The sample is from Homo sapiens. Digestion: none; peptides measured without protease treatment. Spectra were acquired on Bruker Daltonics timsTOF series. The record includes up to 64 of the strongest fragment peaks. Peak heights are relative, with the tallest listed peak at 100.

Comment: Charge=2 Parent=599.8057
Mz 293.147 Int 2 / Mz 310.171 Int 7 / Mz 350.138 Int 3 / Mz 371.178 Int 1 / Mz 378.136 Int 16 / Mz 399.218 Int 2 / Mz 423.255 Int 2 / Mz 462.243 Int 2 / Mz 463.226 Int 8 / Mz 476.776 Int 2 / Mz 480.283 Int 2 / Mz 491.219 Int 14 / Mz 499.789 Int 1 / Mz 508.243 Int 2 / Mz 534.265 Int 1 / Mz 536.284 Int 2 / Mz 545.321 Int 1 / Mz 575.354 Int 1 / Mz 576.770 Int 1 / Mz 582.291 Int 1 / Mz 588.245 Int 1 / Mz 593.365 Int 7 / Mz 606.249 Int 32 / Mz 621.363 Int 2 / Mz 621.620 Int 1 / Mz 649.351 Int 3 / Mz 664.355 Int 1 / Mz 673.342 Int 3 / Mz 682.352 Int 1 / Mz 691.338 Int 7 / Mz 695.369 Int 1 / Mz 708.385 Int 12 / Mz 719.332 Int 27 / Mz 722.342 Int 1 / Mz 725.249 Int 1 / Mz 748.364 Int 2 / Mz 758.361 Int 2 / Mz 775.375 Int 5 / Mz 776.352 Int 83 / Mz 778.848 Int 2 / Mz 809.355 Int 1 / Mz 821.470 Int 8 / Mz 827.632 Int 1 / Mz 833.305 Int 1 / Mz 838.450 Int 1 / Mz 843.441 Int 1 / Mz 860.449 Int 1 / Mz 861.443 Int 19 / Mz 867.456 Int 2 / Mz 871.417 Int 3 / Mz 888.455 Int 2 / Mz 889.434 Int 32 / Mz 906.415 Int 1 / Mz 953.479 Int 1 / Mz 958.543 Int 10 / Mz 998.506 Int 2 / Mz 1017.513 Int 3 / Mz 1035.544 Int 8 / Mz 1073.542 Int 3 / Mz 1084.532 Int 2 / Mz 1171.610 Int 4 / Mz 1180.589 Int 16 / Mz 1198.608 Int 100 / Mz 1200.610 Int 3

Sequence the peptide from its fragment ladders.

The uncharged mass of the precursor at m/z 599.8057 (2+) is 1197.597 Da.

y series, read from the C-terminus, starting from water plus a proton (19.018):
y2 310.171: +291.153 = possibly K + Y (order not shown)
y3 423.255: +113.084 = L/I
y4 480.283: +57.028 = G
y5 593.365: +113.082 = L/I
y6 708.385: +115.020 = D
y7 821.470: +113.085 = L/I
y8 958.543: +137.073 = H
What remains between the final y ion and the whole peptide (MH+)? 240.06 = possibly C + H (order not shown)

b series (read from the N-terminus; start 1.007, a proton):
b? 378.136: +377.129 = a gap that this step does not resolve
b? 491.219: +113.083 = L/I
b? 606.249: +115.030 = D
b? 719.332: +113.083 = L/I
b? 776.352: +57.020 = G
b? 889.434: +113.082 = L/I
b? 1017.513: +128.079 = K
What remains between the final b ion and the whole peptide (MH+, less water)? 163.08 = Y

Putting the steps together: <240.06>HLDLGLKY. This is not a full sequence. Read L as L or I.

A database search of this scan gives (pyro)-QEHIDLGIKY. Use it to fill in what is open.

- (pyro)-QE: calculated 240.075, observed 240.06
Total: 1197.603 Da calculated, 1197.597 Da from the precursor.

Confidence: 99%
Fragment matches:
- 310.171: y2
- 423.255: y3
- 480.283: y4
- 593.365: y5
- 708.385: y6
- 821.470: y7
- 958.543: y8
- 378.136: b3
- 491.219: b4
- 606.249: b5
- 719.332: b6
- 776.352: b7
- 889.434: b8
- 1017.513: b9
- 293.147: y2-NH3
- 588.245: b5-H2O
- 871.417: b8-H2O
- 350.138: a3
- 463.226: a4
- 691.338: a6
- 748.364: a7
- 861.443: a8
- 1198.608: prec
- 399.218: int(IDLG)